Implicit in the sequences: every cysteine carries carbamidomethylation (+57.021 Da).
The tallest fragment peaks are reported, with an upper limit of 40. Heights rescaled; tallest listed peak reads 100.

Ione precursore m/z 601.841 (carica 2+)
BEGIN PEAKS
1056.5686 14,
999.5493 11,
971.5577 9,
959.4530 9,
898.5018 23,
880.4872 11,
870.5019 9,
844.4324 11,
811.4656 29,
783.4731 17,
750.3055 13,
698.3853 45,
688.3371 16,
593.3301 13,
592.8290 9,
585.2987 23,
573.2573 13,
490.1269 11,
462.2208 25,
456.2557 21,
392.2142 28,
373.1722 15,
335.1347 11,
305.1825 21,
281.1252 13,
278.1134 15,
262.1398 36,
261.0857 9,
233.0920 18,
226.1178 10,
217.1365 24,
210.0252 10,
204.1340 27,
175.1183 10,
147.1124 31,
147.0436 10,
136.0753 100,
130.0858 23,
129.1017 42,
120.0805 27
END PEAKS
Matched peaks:
  147.1124 y1
  204.1340 y2
  305.1825 y3
  392.2142 y4
  456.2557 b4
  585.2987 b5
  698.3853 b6
  811.4656 b7
  898.5018 b8
  999.5493 b9
  1056.5686 b10
  129.1017 y1-H2O
  130.0858 y1-NH3
  844.4324 y8-H2O
  880.4872 b8-H2O
  783.4731 a7
  870.5019 a8
  971.5577 a9
  592.8290 precursor-H2O^2
  593.3301 precursor-NH3^2
Proposed sequence: RIADELISTGK - very high
Mods: none
Elemental formula: C51H91N15O18
Calculated monoisotopic mass: 1201.6667 Da
Explained intensity: 51%
Cleavages seen: 7 of 10
Protein's organism: Mycobacterium tuberculosis
Order not shown by the fragments: R1-D4

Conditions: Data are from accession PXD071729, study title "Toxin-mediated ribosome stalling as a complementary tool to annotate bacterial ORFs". The material is from Mycobacterium tuberculosis H37Rv. Proteins were proteolysed with trypsin. Measurements were performed with Orbitrap Eclipse as the instrument.